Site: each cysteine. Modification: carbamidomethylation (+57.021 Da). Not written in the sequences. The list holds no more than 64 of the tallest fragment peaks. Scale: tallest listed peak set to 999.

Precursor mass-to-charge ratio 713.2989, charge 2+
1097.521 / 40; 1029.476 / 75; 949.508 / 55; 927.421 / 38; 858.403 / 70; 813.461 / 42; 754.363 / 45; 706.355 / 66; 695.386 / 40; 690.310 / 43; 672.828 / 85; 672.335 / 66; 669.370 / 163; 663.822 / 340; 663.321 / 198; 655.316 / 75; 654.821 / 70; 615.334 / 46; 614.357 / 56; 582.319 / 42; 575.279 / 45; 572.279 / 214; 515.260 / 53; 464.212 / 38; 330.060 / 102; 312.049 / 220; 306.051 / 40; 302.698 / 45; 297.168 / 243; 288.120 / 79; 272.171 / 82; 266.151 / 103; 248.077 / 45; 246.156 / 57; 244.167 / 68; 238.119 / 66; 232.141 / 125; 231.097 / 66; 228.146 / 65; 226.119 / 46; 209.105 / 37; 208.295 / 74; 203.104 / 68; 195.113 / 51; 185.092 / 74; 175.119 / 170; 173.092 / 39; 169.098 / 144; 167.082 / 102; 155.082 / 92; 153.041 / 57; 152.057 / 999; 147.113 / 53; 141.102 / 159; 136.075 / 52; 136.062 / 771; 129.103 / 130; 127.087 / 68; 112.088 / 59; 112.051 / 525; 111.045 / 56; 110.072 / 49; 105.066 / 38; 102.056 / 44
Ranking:
  TEGIS(ph)PADEAEAR, probable, 90%
Precursor mass error: +0.8 ppm
Matched intensity: 12%
Protein's organism: Neurospora crassa
Observed mass: 1424.583 Da
Fragment assignments:
175.12: y1
246.16: y2
575.28: y5
690.31: y6
858.40: y8
231.10: b2
288.12: b3
228.15: y2-H2O
927.42: y9-H3PO4
464.21: y9-H3PO4++
1097.52: y11-H3PO4
203.10: a2
102.06: imm(E)
112.09: imm(R-NH3)

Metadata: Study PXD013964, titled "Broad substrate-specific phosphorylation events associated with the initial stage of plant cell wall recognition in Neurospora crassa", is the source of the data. Organism of origin: Neurospora crassa. Sample conditions: strain: FGSC 2489; genotype: wild type; medium: Vogel's salts, pre-grown on 2% sucrose; treatment: glucomannodextrins; dose: 2 mM; time: 2 minute; extract: IMAC phosphopeptide enrichment. Proteolytic enzyme: trypsin. The mass spectrometer used for acquisition was Q Exactive.